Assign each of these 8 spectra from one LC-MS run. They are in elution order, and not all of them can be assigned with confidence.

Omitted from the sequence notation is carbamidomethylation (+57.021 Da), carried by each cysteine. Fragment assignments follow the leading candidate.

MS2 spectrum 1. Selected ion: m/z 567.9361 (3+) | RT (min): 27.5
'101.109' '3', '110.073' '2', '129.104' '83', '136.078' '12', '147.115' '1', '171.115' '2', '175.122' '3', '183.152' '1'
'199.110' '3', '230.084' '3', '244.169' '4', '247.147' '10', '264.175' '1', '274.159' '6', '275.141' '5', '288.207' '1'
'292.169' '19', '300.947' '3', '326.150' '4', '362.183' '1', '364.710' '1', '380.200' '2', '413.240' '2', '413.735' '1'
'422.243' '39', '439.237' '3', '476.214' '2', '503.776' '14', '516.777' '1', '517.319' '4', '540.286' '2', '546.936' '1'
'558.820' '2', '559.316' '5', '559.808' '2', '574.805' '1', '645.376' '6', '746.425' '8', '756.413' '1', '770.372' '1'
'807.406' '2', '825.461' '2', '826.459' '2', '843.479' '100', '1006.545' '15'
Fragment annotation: 136.08 -> imm. Y, 244.17 -> y2, 110.07 -> imm. H, 147.12 -> y1, 574.81 -> y9++
Interpretation: YM(ox)ENPHYEHIQPK
Reliability: 90%
Runners-up: none

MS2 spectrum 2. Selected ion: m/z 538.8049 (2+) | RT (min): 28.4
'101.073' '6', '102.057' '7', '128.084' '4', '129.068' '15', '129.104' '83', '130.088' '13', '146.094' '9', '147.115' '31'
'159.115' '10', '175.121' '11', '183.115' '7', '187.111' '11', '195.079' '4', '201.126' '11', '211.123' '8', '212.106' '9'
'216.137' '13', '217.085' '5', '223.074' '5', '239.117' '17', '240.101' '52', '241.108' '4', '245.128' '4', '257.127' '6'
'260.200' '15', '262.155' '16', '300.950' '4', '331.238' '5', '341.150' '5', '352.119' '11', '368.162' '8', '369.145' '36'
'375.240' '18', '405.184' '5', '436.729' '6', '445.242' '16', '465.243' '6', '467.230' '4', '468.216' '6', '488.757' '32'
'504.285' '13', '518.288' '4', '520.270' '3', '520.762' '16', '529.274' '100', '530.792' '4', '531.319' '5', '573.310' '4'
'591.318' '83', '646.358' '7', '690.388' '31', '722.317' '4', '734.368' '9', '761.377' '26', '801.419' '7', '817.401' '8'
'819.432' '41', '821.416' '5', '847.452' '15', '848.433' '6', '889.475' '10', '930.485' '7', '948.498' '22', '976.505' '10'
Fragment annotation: 129.10 -> y1-H2O, 147.12 -> y1, 948.50 -> y8, 260.20 -> y2, 847.45 -> y7, 130.09 -> y1-NH3, 734.37 -> y6, 817.40 -> b7, 930.49 -> b8, 102.06 -> imm. E, 518.29 -> y4
Interpretation: KTITDEEIK
Reliability: 90%
Runners-up: none
Probable second peptide in the scan: QQEVSEISR/2 at m/z 538.28, with 175.12 -> y1, 257.13 -> b2, 262.16 -> y2, 375.24 -> y3, 504.29 -> y4, 591.32 -> y5, 690.39 -> y6, 819.43 -> y7

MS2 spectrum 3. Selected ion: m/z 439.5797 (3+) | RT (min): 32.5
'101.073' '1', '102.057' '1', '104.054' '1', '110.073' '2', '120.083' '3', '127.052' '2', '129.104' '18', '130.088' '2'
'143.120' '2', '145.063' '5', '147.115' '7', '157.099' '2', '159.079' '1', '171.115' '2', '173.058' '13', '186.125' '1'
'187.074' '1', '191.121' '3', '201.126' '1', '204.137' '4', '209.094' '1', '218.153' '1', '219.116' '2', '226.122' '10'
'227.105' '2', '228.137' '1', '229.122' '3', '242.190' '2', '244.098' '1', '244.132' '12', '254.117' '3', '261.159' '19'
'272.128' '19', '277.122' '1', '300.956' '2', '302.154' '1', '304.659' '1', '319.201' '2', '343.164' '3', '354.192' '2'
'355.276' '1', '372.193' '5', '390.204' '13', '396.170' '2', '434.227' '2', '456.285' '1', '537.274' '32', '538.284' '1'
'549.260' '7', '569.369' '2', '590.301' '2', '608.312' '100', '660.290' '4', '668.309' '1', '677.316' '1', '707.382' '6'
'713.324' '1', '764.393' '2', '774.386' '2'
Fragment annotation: 129.10 -> y1-H2O, 147.12 -> y1, 549.26 -> y5, 660.29 -> y6-NH3, 242.19 -> b2, 130.09 -> y1-NH3, 319.20 -> y3, 434.23 -> y4, 569.37 -> b5, 677.32 -> y6, 101.07 -> imm. Q, 218.15 -> y2, 201.13 -> y2-NH3, 538.28 -> y10++, 355.28 -> b3
Interpretation: LKIVDAQDDTAK
Reliability: 90%
Runners-up: none
Probable second peptide in the scan: DGVAFEGGK/2 at m/z 440.22, with 173.06 -> b2, 204.14 -> y2, 261.16 -> y3, 272.13 -> b3, 343.16 -> b4, 390.20 -> y4, 537.27 -> y5, 608.31 -> y6, 707.38 -> y7

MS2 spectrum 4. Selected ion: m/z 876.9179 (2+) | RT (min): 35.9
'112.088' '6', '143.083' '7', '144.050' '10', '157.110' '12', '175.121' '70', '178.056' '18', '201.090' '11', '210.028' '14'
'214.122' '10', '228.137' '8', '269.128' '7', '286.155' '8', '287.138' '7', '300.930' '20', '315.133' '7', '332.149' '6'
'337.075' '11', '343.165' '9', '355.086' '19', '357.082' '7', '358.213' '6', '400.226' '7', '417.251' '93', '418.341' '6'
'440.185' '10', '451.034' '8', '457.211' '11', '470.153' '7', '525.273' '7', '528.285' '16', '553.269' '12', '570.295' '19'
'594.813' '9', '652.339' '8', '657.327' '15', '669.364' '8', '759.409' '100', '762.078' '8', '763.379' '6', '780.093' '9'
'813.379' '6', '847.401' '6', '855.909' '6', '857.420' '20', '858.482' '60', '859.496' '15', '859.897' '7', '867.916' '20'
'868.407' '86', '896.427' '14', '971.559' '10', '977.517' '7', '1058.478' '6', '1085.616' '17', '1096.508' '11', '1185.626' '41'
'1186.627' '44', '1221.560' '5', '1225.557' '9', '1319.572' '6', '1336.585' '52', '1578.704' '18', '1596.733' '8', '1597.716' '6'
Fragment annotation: 417.25 -> y3, 868.41 -> precursor-NH3++, 175.12 -> y1, 1336.59 -> b11, 867.92 -> precursor-H2O++, 857.42 -> b7, 1578.70 -> b13, 528.29 -> b4, 657.33 -> b5, 896.43 -> y7, 157.11 -> y1-H2O, 1096.51 -> y9, 201.09 -> internal-EA, 1225.56 -> y10, 286.16 -> b2, 1596.73 -> y13, 287.14 -> y2-NH3, 400.23 -> y3-NH3, 269.13 -> b2-NH3, 112.09 -> imm. R-NH3, 1319.57 -> b11-NH3, 1058.48 -> b9, 1221.56 -> b10
Interpretation: RELEEAESNYDLER
Reliability: 99%
Runners-up: none

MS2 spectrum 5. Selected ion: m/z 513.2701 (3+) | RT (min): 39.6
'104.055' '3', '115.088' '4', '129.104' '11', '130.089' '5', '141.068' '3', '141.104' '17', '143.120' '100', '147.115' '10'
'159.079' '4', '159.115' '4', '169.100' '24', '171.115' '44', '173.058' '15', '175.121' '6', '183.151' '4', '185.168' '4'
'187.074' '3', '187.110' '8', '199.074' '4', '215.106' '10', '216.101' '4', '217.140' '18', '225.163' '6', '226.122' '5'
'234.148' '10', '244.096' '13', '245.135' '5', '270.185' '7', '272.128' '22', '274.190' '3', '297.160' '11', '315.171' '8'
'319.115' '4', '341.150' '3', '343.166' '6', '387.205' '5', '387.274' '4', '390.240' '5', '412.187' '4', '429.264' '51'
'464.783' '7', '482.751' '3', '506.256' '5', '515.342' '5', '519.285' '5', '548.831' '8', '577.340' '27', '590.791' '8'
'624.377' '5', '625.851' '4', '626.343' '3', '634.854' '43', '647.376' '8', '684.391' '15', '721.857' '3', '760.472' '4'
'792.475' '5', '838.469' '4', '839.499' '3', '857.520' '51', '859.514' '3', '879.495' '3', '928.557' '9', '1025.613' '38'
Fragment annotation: 217.14 -> a2, 590.79 -> y11++, 175.12 -> y1, 387.21 -> y3, 245.14 -> b2, 104.06 -> imm. M, 482.75 -> y9++
Interpretation: MIISESSGFAKPDR
Reliability: 60%
Runners-up: none
Probable second peptide in the scan: GLVDGAPAPIKEGVSK/3 at m/z 513.30, with 147.12 -> y1, 171.12 -> b2, 234.15 -> y2, 270.19 -> b3, 390.24 -> y4, 519.29 -> y5, 647.38 -> y6, 760.47 -> y7, 857.52 -> y8, 928.56 -> y9, 1025.61 -> y10

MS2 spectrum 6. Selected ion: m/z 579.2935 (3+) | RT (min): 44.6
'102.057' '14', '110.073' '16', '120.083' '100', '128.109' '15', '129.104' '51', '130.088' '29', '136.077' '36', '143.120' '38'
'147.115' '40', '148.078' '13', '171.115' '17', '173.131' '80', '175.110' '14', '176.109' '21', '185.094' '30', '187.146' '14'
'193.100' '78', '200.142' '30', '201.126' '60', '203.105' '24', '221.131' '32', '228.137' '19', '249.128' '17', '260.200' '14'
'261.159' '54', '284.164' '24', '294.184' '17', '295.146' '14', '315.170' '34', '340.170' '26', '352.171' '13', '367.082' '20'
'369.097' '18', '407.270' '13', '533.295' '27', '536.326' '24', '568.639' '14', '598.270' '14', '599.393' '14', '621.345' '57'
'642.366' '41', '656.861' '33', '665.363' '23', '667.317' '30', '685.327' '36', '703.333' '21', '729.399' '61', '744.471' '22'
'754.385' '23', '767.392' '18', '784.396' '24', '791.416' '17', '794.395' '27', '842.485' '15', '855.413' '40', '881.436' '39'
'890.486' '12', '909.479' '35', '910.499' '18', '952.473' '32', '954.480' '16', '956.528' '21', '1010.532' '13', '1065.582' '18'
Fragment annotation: 120.08 -> imm. F, 129.10 -> y1-H2O, 147.12 -> y1, 881.44 -> y7, 685.33 -> b5, 136.08 -> imm. Y, 952.47 -> y8, 667.32 -> b5-H2O, 130.09 -> y1-NH3, 794.40 -> y6, 784.40 -> b6, 665.36 -> y5, 102.06 -> imm. E, 260.20 -> y2, 407.27 -> y3
Interpretation: KYYETVASEEEFLK
Reliability: 99%
Runners-up: none

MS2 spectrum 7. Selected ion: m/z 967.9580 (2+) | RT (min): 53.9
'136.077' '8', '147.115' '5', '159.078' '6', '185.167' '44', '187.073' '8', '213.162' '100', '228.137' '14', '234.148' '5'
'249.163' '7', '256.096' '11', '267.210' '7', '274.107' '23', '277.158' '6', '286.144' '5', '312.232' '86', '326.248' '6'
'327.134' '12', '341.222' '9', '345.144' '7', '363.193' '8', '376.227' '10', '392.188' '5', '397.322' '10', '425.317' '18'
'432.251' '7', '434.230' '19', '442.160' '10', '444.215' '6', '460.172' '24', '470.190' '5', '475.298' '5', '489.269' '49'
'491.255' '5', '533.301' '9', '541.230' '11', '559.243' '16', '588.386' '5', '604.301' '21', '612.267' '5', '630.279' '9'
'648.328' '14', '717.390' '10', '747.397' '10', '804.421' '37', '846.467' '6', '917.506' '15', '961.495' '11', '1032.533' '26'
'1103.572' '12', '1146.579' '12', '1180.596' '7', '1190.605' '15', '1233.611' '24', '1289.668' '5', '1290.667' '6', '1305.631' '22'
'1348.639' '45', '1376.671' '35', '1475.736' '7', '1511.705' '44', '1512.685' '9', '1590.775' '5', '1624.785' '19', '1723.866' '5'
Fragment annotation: 1376.67 -> y14, 1032.53 -> y10, 460.17 -> b5, 274.11 -> b3, 1305.63 -> y13, 434.23 -> y4, 559.24 -> b6, 1190.61 -> y12, 648.33 -> y6, 1103.57 -> y11, 327.13 -> b4-H2O, 541.23 -> b6-H2O, 256.10 -> b3-H2O, 961.50 -> y9, 442.16 -> b5-H2O, 747.40 -> y7, 630.28 -> b7, 533.30 -> y5, 363.19 -> y3, 187.07 -> b2, 1475.74 -> y15, 345.14 -> b4, 159.08 -> a2, 846.47 -> y8, 147.12 -> y1, 1590.78 -> y16, 286.14 -> internal-ADV, 612.27 -> b7-H2O
Interpretation: DASADVADSAADVVDVATDK
Reliability: 99%
Runners-up: none
Probable second peptide in the scan: LVVLYDSNDISLDGPTSK/2 at m/z 968.51, with 213.16 -> b2, 234.15 -> y2, 312.23 -> b3, 425.32 -> b4, 432.25 -> y4, 489.27 -> y5, 588.39 -> b5, 604.30 -> y6, 717.39 -> y7, 804.42 -> y8, 917.51 -> y9, 1146.58 -> y11, 1233.61 -> y12, 1348.64 -> y13, 1511.71 -> y14, 1624.79 -> y15, 1723.87 -> y16

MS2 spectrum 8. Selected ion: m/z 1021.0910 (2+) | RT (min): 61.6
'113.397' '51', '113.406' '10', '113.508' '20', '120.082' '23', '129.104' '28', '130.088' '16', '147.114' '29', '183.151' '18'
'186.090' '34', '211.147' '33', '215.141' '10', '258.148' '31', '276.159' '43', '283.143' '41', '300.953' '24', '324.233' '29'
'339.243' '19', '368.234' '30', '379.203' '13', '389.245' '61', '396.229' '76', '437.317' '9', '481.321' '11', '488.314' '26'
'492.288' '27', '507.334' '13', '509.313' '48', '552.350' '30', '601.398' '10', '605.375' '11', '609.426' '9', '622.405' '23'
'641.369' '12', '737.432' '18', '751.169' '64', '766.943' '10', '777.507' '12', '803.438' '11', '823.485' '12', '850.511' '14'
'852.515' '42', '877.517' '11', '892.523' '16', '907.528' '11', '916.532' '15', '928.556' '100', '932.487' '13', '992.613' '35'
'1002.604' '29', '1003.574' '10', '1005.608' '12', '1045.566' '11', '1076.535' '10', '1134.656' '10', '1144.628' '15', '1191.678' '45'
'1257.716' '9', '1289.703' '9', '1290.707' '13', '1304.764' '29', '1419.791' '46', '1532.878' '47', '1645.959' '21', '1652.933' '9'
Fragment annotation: 928.56 -> y16++, 396.23 -> b4, 389.25 -> y3, 509.31 -> b5, 1532.88 -> y13, 1419.79 -> y12, 1191.68 -> y10, 276.16 -> y2, 283.14 -> b3, 186.09 -> b2, 211.15 -> internal-PL, 258.15 -> y2-H2O, 368.23 -> a4, 552.35 -> internal-PLLLD, 147.11 -> y1, 324.23 -> internal-PLL, 1304.76 -> y11, 129.10 -> y1-H2O, 492.29 -> b5-NH3, 488.31 -> y4, 120.08 -> imm. F, 622.41 -> b6, 1645.96 -> y14, 183.15 -> internal-PL-CO, 737.43 -> b7, 130.09 -> y1-NH3, 850.51 -> b8, 379.20 -> b4-NH3, 823.49 -> y14++, 1005.61 -> y8, 907.53 -> b9, 877.52 -> y7, 605.38 -> b6-NH3, 481.32 -> a5, 601.40 -> y5, 1134.66 -> y9, 766.94 -> y13++, 1652.93 -> b15, 437.32 -> internal-PLLL
Interpretation: ANPLLLDLGEKEFLVIEK
Reliability: 90%
Runners-up: none

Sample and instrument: The proteins underwent trypsin digestion. Note that the data were acquired on Q Exactive HF-X with HCD fragmentation.